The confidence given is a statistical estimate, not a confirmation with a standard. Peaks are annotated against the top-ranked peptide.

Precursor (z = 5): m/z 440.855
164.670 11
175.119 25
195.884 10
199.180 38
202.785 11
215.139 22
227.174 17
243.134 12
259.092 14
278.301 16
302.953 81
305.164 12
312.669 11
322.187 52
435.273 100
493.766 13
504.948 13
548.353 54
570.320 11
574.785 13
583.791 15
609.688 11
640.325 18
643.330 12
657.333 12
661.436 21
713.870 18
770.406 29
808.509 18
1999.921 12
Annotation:
175.119 y1+
199.180 a2+
215.139 internal-LE-CO
227.174 b2+
243.134 internal-LE
259.092 internal-EE
305.164 y2-NH3+
322.187 y2+
435.273 y3+
548.353 y4+
661.436 y5+
770.406 b13++
808.509 y6+
Top candidate: ILEEIEKSKANHFLILFR (prob. 0.90)
Chemical formula: C103H166N26O27
Calculated mass: 2199.2416 Da
Explained intensity: 59%
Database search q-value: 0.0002
Protein: Calmodulin-regulated spectrin-associated protein 3 (CAMSAP3, Q9P1Y5)
Position in protein: 1146-1163
Species: Homo sapiens
Measured neutral mass: 2199.239 Da
Residues whose order the peaks leave open: E3-H12

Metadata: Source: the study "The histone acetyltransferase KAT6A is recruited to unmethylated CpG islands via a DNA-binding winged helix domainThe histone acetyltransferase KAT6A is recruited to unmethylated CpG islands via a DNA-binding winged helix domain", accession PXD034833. Sample: Homo sapiens. The sample: strain: HEK293; material: cells; extract: FLAG immunoprecipitation. The proteins were cleaved with trypsin. Precursors were fragmented using HCD; instrument: Q Exactive HF.